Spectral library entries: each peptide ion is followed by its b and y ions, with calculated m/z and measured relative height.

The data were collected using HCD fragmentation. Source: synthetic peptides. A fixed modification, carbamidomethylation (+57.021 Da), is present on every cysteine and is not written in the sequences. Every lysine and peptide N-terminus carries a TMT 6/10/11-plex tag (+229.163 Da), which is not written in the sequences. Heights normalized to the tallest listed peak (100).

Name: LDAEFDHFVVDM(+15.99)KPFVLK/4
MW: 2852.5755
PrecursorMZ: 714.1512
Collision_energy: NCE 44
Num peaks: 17
343.254 8 b1
376.276 19 y1
458.281 26 b2
489.360 16 y2
529.261 24 b7++
588.428 8 y3
595.407 4 y6++
602.795 6 b8++
652.330 2 b9++
658.361 40 b4
735.497 4 y4
759.377 1 b11++
775.973 1 y9++
805.429 11 b5
832.549 29 y5
920.456 100 b6
1057.515 5 b7

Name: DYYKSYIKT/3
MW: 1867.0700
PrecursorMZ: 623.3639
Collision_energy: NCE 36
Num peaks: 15
345.197 100 b1
477.323 76 y2
508.260 33 b2
514.794 26 b4++
558.310 43 b5++
590.407 39 y3
599.384 29 y6++
639.842 91 b6++
671.324 41 b3
680.916 22 y7++
696.384 75 b7++
753.471 40 y4
762.447 95 y8++
840.503 80 y5
1278.677 26 b6

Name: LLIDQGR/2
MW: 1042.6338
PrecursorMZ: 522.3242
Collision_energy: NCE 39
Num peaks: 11
175.119 21 y1
232.140 4 y2
343.254 29 b1
360.199 100 y3
456.338 34 b2
475.226 4 y4
569.422 17 b3
588.310 6 y5
684.449 54 b4
701.394 12 y6
812.508 3 b5

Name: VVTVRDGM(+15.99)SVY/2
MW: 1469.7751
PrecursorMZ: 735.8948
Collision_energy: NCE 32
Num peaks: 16
182.081 22 y1
281.150 17 y2
329.239 100 b1
392.766 20 b5++
428.307 46 b2
450.279 83 b6++
478.790 12 b7++
529.355 37 b3
552.308 11 b8++
595.824 28 b9++
628.423 49 b4
645.358 43 b10++
899.551 4 b6
956.573 7 b7
1043.483 18 y9
1142.551 35 y10

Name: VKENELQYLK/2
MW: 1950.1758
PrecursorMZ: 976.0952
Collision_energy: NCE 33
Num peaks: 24
329.239 23 b1
376.276 100 y1
489.360 39 y2
529.816 7 b5++
586.358 7 b6++
650.387 37 b7++
652.423 39 y3
686.497 22 b2
731.919 24 b8++
780.482 23 y4
788.461 17 b9++
811.980 23 y9++
815.539 24 b3
893.566 20 y5
929.582 14 b4
1022.608 8 y6
1058.625 29 b5
1136.651 14 y7
1171.709 16 b6
1265.694 10 y8
1299.767 28 b7
1462.831 15 b8
1575.915 14 b9
1622.952 10 y9

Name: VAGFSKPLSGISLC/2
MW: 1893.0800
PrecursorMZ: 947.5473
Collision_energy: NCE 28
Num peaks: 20
179.048 15 y1
292.133 8 y2
329.239 37 b1
379.165 7 y3
400.276 21 b2
457.297 7 b3
604.366 11 b4
629.900 29 b8++
673.416 26 b9++
691.398 8 b5
701.927 32 b10++
758.469 92 b11++
801.985 78 b12++
846.439 31 y8
858.527 100 b13++
1048.656 27 b6
1203.697 7 y9
1258.792 7 b8
1290.729 9 y10
1494.819 5 y12

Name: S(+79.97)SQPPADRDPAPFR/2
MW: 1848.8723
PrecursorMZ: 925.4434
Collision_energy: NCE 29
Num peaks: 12
175.119 4 y1
397.169 1 b1
419.240 3 y3
587.330 100 y5
612.259 6 b3
619.817 3 y11++
702.357 3 y6
727.363 3 y13++
858.458 8 y7
992.429 2 b7
1238.628 3 y11
1263.557 4 b9

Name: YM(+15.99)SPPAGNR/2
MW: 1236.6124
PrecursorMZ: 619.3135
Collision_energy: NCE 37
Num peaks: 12
175.119 81 y1
289.162 7 y2
393.234 66 b1
514.273 9 y5
540.269 13 b2
611.326 100 y6
627.301 47 b3
698.358 41 y7
724.354 11 b4
845.393 13 y8
892.444 10 b6
949.465 12 b7

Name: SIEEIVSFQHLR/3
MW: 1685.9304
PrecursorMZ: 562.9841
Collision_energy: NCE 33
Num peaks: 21
175.119 8 y1
213.135 3 y3++
277.164 1 y4++
288.203 6 y2
317.202 2 b1
350.698 6 y5++
394.214 16 y6++
425.262 15 y3
430.286 10 b2
443.748 10 y7++
553.320 18 y4
559.329 23 b3
688.371 100 b4
700.389 24 y5
787.421 79 y6
801.456 56 b5
886.489 31 y7
900.524 9 b6
987.556 4 b7
999.573 3 y8
1128.616 1 y9